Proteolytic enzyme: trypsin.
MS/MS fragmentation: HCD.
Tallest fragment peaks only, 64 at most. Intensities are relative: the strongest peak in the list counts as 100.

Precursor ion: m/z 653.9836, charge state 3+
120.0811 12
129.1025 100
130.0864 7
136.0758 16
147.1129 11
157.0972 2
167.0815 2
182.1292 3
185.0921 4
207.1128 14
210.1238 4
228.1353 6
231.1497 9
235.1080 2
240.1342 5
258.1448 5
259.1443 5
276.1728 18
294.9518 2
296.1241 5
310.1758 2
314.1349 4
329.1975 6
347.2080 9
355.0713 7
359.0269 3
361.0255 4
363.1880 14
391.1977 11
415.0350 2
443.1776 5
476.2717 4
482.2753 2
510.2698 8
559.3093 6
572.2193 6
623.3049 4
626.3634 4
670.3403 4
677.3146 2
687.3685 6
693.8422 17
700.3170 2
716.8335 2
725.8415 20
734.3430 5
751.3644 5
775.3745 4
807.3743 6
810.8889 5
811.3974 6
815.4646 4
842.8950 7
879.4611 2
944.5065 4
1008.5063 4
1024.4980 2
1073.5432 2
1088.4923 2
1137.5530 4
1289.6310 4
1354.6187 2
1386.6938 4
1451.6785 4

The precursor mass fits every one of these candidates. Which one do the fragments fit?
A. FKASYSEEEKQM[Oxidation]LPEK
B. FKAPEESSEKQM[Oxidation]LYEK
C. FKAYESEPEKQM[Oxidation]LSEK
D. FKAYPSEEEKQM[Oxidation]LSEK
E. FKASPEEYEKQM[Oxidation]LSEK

D
The b and y ions that match come to 5 for A, 5 for B, 13 for C, 15 for D and 11 for E.

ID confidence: almost certain
Peak labels:
y1	147.1129
y3	363.1880
y4	476.2717
y5	623.3049
y6	751.3644
y7	879.4611
y8	1008.5063
y9	1137.5530
y11 2+	677.3146
y12 2+	725.8415
y13 2+	807.3743
b2	276.1728
b3	347.2080
b4	510.2698
b14 2+	842.8950
y1-H2O	129.1025
y1-NH3	130.0864
y2-H2O	258.1448
y5-CH4SO	559.3093
y6-CH4SO	687.3685
y6-NH3	734.3430
y7-CH4SO	815.4646
y8-CH4SO	944.5065
y9-CH4SO	1073.5432
y11-CH4SO	1289.6310
y12-CH4SO 2+	693.8422
y12-H2O 2+	716.8335
y13-CH4SO 2+	775.3745
b2-NH3	259.1443
b3-H2O	329.1975
a4	482.2753
int(PSE-H2O)	296.1241
int(PSE)	314.1349
int(PSEE)	443.1776
int(PSEEE)	572.2193
int(PSEEEK)	700.3170
immonium F	120.0811
immonium Y	136.0758